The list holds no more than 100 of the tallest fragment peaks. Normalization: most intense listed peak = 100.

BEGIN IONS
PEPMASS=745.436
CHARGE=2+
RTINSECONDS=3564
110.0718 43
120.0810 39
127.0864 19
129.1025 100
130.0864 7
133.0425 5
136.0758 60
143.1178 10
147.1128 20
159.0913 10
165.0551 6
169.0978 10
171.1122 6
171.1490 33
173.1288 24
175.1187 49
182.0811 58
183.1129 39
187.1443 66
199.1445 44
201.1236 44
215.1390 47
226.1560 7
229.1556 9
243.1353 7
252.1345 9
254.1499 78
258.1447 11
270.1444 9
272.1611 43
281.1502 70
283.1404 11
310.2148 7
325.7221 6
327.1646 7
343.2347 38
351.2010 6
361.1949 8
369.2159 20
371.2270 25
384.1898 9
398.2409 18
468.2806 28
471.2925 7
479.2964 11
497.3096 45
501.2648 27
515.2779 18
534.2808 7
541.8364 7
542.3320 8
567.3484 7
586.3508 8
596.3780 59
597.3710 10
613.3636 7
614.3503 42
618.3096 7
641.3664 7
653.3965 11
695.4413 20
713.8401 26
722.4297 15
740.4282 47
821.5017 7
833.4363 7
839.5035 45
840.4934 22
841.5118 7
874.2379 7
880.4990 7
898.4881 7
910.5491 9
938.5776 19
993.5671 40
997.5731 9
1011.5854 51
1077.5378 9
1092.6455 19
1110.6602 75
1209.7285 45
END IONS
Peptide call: ISAVSGVKPATVVVY
Estimated confidence: 0.99
Modified residues: none | Calculated mass: 1488.8552 Da | Matched intensity: 54% | Backbone bonds with an ion: 11 of 14 | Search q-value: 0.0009 | Taxon: Dreissena polymorpha | Cleavage: one end was not made by the enzyme | Order not fixed by the main ion series: I1-S2, S5-G6, K8-P9
Marked peaks: 254.15 b3-H2O+, 1110.66 b12+, 281.15 y2+, 136.08 immonium Y, 182.08 y1+, 1011.59 b11+, 839.50 b9+, 1209.73 b13+, 199.14 internal-VV, 201.12 b2+, 272.16 b3+, 614.35 b7+, 993.57 b11-H2O+, 183.11 b2-H2O+, 343.23 a4+, 171.15 internal-VV-CO, 468.28 internal-PATVV, 371.23 b4+, 173.13 a2+, 369.22 internal-PATV, 1092.65 b12-H2O+, 515.28 b6+, 398.24 internal-KPAT, 258.14 internal-SAV, 479.30 y9-H2O++, 143.12 internal-AV-CO, 169.10 internal-PA, 910.55 b10+, 252.13 internal-PAT-H2O, 270.14 internal-PAT, 567.35 internal-PATVVV, 821.50 b9-H2O+, 226.16 internal-KP, 171.11 internal-AV

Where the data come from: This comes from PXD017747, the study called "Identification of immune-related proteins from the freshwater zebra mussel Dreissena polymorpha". Sample: Dreissena polymorpha. The digestion used trypsin. The measurements were made on Q Exactive HF.